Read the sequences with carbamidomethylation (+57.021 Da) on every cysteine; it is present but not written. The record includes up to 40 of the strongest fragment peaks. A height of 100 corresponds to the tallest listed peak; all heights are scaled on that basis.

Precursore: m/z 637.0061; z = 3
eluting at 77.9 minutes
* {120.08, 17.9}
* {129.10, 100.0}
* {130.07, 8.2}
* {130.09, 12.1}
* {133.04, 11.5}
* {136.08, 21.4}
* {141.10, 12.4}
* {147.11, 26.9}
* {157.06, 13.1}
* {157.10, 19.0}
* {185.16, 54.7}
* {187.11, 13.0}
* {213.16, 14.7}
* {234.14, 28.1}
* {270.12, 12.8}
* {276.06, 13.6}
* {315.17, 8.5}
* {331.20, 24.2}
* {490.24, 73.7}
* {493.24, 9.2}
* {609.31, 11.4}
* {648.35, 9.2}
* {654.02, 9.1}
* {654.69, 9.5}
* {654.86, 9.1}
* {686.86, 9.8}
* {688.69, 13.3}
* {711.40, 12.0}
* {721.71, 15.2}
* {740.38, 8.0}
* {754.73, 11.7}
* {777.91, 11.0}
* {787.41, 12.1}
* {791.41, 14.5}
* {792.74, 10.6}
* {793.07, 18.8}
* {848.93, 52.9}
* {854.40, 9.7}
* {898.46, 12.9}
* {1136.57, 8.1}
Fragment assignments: y1+ (147.11), y2+ (234.14), y4+ (493.24), y11++ (654.86), y12++ (711.40), y13++ (791.41), y14++ (848.93), y15++ (898.46), b2+ (213.16), y1-H2O+ (129.10), y1-NH3+ (130.09), b8-NH3+ (854.40), a2+ (185.16), Imm-C(cam) (133.04), Imm-Y (136.08)
ID: IVDCIVNGRLIYCVSK
Reliability: confident, 99%
Modifications: only the fixed ones
Calculated mass: 1907.9961 Da
Precursor neutral mass: 1907.996 Da

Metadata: The peptides result from digestion with trypsin. How were the spectra acquired? On Orbitrap Exploris 480, using HCD.